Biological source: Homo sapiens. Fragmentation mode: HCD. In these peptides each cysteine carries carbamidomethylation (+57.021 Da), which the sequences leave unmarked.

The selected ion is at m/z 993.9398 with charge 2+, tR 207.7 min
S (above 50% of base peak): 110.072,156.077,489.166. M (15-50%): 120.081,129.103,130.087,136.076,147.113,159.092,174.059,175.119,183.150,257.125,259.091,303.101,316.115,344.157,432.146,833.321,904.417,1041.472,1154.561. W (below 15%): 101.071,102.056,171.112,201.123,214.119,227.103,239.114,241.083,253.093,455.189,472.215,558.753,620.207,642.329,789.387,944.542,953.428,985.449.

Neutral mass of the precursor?
1985.865 Da, calculated as (m/z − 1.00728) × 2.

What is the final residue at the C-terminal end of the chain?
Histidine, written H.

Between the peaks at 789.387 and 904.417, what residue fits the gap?
The spacing comes out at 115.030. That corresponds to aspartate (D), residue mass 115.027.

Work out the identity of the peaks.
156.077 [y1 +H], 257.125 [y2 +T], 344.157 [y3 +S], 472.215 [y4 +Q], 789.387 [y7 +FGI], 904.417 [y8 +D], 1041.472 [y9 +H], 1154.561 [y10 +L], 174.059 [b1 +[Acetyl]-M], 303.101 [b2 +E], 432.146 [b3 +E], 489.166 [b4 +G], 620.207 [b5 +M], 833.321 [b7 +NV], 239.114 [y2-H2O], 455.189 [y4-NH3], 171.112 [GI internal], 214.119 [NV internal], 241.083 [EE-H2O internal], 253.093 [HD internal], 259.091 [EE internal], 316.115 [EEG internal], 101.071 [imm(Q)], 102.056 [imm(E)], 110.072 [imm(H)], 120.081 [imm(F)]

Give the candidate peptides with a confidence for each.
[Acetyl]-MEEGMNVLHDFGIQSTH
Probability: 0.99

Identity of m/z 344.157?
The signal at m/z 344.157 is annotated y3: the last 3 residues (STH), charge 1+.